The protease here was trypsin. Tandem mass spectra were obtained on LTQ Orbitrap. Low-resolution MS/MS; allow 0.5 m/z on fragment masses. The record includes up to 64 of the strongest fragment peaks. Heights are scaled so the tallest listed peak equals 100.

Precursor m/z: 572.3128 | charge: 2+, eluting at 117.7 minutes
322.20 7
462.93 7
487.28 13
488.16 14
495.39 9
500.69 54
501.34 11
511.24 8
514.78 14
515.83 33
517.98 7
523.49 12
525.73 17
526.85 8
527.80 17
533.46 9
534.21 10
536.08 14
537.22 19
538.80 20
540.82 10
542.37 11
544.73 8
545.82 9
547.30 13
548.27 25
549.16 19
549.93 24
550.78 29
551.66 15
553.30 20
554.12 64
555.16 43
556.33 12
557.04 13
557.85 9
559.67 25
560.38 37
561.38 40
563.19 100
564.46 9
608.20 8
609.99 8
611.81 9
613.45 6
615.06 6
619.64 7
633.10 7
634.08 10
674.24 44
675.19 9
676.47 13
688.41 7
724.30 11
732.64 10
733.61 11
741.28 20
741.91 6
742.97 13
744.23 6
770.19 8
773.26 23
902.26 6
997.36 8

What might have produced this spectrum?
IGAEVYHNLK
Posterior probability: 0.90
Other possibilities: none in contention

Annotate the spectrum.
y(8) 2+: 487.28
y(4): 511.24
y(9) 2+: 515.83
prec-H2O 2+: 563.19
b(6): 633.10
y(5): 674.24
y(5) isotope: 675.19
b(7): 770.19
y(6): 773.26
b(9): 997.36

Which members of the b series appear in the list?
b6, b7 and b9.

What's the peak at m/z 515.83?
m/z 515.83 is due to y(9) 2+, that is, the last 9 residues (GAEVYHNLK), charge 2+.

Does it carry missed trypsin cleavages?
No.

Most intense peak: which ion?
For m/z 563.19, the assignment is prec-H2O 2+: the whole peptide after loss of water.